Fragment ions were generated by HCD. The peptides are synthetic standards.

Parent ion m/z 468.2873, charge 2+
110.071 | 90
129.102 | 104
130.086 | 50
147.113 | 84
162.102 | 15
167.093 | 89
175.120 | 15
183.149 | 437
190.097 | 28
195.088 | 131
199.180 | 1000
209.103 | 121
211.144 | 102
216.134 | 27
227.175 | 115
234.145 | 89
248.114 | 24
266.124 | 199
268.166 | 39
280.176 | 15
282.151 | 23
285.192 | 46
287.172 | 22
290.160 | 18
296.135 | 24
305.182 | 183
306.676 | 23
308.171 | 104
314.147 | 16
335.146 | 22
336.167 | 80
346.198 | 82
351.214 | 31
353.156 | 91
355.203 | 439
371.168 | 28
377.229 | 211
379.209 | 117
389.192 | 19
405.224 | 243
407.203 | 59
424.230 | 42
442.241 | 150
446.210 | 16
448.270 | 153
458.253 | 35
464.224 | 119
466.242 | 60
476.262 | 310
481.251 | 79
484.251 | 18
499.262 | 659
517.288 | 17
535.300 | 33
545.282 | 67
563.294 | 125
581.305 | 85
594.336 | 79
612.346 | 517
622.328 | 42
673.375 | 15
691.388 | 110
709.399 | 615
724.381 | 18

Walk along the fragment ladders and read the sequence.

For the precursor at m/z 468.2873 in charge state 2+, the neutral mass is 934.560 Da.

y series (read from the C-terminus; start 19.018, water plus a proton):
y1 147.113: +128.095 = K
y2 234.145: +87.032 = S
y3 305.182: +71.037 = A
y4 442.241: +137.059 = H
y5 499.262: +57.021 = G
y6 612.346: +113.084 = L/I
y7 709.399: +97.053 = P
Whole peptide (MH+) minus the last y ion: 226.17 = possibly L/I + L/I

From these steps alone: <gap 226.17>PLGHASK. Each L may be isoleucine.

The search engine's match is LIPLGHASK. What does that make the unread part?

- LI: calculated 226.168, observed 226.17
Total: 934.560 Da calculated, 934.560 Da from the precursor.

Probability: 99%
Identified fragments: 147.113 [y1]; 234.145 [y2]; 305.182 [y3]; 442.241 [y4]; 499.262 [y5]; 612.346 [y6]; 306.676 [y6++]; 709.399 [y7]; 355.203 [y7++]; 227.175 [b2]; 129.102 [y1-H2O]; 130.086 [y1-NH3]; 216.134 [y2-H2O]; 287.172 [y3-H2O]; 424.230 [y4-H2O]; 481.251 [y5-H2O]; 594.336 [y6-H2O]; 691.388 [y7-H2O]; 346.198 [y7-H2O++]; 199.180 [a2]; 167.093 [GH-CO internal]; 183.149 [IP-CO internal]; 195.088 [GH internal]; 209.103 [HA internal]; 211.144 [IP internal]; 266.124 [GHA internal]; 268.166 [PLG internal]; 296.135 [HAS internal]; 308.171 [LGH internal]; 353.156 [GHAS internal]; 379.209 [LGHA internal]; 405.224 [PLGH internal]; 476.262 [PLGHA internal]; 563.294 [PLGHAS internal]; 110.071 [imm(H)]